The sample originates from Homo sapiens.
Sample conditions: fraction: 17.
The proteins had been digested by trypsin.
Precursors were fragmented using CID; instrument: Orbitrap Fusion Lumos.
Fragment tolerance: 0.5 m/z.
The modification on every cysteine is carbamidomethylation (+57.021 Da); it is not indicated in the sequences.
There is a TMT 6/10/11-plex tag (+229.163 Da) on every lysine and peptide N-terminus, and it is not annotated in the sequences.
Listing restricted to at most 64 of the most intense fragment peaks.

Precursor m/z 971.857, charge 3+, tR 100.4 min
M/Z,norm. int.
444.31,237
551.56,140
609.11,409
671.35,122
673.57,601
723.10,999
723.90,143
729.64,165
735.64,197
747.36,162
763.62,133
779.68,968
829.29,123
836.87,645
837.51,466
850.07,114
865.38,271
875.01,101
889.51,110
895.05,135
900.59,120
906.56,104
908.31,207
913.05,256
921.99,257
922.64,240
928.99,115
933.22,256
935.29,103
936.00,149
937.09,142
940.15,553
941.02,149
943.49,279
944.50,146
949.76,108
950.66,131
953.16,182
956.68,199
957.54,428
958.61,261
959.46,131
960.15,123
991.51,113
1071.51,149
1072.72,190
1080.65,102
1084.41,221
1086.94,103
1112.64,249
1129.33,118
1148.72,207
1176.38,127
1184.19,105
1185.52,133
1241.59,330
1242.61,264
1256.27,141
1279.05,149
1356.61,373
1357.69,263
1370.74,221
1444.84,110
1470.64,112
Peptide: KANDITDEVLDGLNPIQTDVER
Match probability: 99%
Modifications: only the fixed ones; Molecular formula: C119[13C]8H211N31[15N]2O44; Share of listed intensity explained: 49%; Bond coverage: 11 of 21; Protein match: Laminin subunit alpha-3 (LAMA3, Q16787); Position in protein: 2294-2315; Taxon: Homo sapiens
Annotated peaks: y6 at 747.36; y11 at 1241.59; y12 at 1356.61; y13++ at 735.64; b4++ at 444.31; b6++ at 551.56; b7++ at 609.11; b8++ at 673.57; b9 at 1444.84; b9++ at 723.10; b10++ at 779.68; b11++ at 836.87; b12++ at 865.38; b13++ at 921.99; b19++ at 1256.27; b13-H2O++ at 913.05; y8 or y17++ at 957.54; y9 or y19++ at 1071.51; y11 iso1 at 1242.61; y12 iso1 at 1357.69